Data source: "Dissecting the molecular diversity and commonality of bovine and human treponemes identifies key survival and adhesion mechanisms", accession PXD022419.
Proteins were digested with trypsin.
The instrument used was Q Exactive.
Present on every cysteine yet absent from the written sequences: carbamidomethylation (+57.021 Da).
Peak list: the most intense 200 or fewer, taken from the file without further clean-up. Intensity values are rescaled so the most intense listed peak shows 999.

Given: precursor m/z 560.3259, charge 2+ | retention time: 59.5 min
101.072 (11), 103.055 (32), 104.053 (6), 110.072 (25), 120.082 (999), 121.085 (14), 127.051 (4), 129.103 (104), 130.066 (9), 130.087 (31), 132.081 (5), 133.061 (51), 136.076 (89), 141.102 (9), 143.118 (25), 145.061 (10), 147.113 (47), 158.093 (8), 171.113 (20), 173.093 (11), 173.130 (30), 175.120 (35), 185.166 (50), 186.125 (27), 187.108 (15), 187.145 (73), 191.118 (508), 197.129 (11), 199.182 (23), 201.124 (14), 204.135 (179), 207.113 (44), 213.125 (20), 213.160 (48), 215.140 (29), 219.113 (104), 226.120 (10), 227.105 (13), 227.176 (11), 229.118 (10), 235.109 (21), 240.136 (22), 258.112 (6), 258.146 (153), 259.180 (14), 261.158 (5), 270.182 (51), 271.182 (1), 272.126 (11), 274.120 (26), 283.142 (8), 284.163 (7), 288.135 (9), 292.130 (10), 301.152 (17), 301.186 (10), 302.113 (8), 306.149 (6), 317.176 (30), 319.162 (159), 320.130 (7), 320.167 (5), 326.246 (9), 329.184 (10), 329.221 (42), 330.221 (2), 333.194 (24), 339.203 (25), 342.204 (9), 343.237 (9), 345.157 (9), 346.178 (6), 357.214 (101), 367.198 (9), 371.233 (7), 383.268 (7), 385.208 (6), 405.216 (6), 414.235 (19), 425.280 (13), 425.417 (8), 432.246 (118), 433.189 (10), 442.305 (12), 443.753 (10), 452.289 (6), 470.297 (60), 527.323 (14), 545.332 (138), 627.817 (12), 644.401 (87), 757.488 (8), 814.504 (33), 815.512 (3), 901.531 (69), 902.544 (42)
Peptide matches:
* AFSGLVLLDGK [99%]
Formula: C52H86N12O15
Calculated monoisotopic mass: 1118.6336 Da
Explained intensity: 79%
Cleavages seen: 9 of 10
Protein match: WD40 repeat domain-containing protein (HMPREF9195_01898, A0AA87NLL6)
Position in protein: 572-582
Annotation: Imm-F 120.082 | Imm-F iso1 121.085 | internal-SG-H2O 127.051 | y1-H2O+ 129.103 | y1-NH3+ 130.087 | internal-GL-CO 143.118 | internal-SG 145.061 | y1+ 147.113 | internal-GL 171.113 | internal-LV-CO 185.166 | y2-H2O+ 186.125 | y2-NH3+ 187.108 | a2+ 191.118 | internal-LL-CO 199.182 | internal-LD-CO 201.124 | y2+ 204.135 | internal-FS-CO 207.113 | internal-LV 213.160 | b2+ 219.113 | internal-LL 227.176 | internal-LD 229.118 | internal-FS 235.109 | internal-SGL-H2O 240.136 | internal-SGL 258.146 | internal-GLV 270.182 | internal-FSG-H2O 274.120 | b3-H2O+ 288.135 | internal-FSG 292.130 | y3-H2O+ 301.152 | b3+ 306.149 | y3+ 319.162 | y3+ iso1 320.167 | internal-LVL 326.246 | internal-LLD 342.204 | b4-H2O+ 345.157 | internal-SGLV 357.214 | internal-GLVL 383.268 | internal-FSGL 405.216 | y4-H2O+ 414.235 | y4+ 432.246 | y5-H2O+ 527.323 | y5+ 545.332 | y6+ 644.401 | y7+ 757.488 | y8+ 814.504 | y8+ iso1 815.512 | y9+ 901.531